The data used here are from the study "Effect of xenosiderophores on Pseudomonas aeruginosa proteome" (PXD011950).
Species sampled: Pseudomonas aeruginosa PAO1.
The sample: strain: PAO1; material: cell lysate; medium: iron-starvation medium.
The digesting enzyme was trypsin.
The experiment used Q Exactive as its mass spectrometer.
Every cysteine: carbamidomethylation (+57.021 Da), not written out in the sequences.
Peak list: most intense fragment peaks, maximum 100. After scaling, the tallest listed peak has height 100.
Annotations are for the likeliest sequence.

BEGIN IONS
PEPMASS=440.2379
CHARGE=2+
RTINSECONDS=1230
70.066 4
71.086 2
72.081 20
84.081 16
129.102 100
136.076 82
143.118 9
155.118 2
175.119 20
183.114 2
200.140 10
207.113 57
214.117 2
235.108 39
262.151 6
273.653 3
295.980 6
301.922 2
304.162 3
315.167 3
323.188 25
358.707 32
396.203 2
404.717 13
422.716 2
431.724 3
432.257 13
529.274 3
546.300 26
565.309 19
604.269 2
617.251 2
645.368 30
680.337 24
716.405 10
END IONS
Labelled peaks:
72.081 → imm V
84.081 → imm K-NH3
136.076 → imm Y
175.119 → y1
207.113 → a2
214.117 → internal-VN
235.108 → b2
273.653 → y4²⁺
304.162 → y2
323.188 → y5²⁺
358.707 → y6²⁺
431.724 → precursor-NH3²⁺
432.257 → y3
529.274 → y4-NH3
546.300 → y4
645.368 → y5
716.405 → y6
Call: YAVNKER
Probability: 99%
Modifications: none
Share of listed intensity explained: 65%
Taxon: Pseudomonas aeruginosa
Residues the ladder does not order: none